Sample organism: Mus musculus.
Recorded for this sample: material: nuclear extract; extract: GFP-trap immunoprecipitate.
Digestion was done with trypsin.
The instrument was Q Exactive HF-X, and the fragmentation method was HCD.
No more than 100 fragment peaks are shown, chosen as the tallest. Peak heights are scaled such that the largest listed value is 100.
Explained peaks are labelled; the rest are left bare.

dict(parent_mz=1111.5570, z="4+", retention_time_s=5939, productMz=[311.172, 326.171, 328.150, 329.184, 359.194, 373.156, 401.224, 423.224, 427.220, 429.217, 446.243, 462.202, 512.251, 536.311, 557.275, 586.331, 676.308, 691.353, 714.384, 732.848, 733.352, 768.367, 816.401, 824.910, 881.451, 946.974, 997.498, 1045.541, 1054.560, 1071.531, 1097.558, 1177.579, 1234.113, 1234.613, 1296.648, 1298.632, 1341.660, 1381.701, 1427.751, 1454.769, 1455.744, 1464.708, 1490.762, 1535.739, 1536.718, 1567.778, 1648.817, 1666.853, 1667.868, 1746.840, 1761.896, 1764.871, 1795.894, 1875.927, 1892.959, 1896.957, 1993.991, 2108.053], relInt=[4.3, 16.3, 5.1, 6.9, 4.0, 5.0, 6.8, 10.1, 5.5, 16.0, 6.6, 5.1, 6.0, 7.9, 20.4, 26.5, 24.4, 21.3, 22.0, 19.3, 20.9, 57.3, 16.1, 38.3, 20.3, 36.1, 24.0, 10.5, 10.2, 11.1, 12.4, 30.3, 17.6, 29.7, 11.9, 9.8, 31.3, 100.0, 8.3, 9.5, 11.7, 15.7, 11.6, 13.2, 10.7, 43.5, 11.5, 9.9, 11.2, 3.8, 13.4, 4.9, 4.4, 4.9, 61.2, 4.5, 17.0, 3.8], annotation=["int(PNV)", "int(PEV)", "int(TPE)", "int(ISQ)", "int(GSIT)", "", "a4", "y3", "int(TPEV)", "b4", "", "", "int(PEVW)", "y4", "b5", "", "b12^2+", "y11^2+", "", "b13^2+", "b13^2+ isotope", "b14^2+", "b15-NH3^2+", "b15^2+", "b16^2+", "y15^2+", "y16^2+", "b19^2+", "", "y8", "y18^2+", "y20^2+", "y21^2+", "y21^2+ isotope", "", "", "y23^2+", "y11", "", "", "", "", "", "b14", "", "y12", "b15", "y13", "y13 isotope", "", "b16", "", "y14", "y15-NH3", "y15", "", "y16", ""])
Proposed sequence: SPIMQGNTEQHQLALISQLCGSITPEVWPNVDKYELFEK
Match confidence: near certain, 99%
Other contenders: nothing close
Mods: none; Molecular formula: C198H308N50O62S2; Calculated mass: 4442.1927 Da; Precursor mass error: +1.4 ppm; Intensity explained: 82%; Cleavages seen: 19 of 38; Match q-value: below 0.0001; Protein match: Cyclin-dependent kinase 9 (Cdk9, Q99J95); Location: 226-264; Taxon: Mus musculus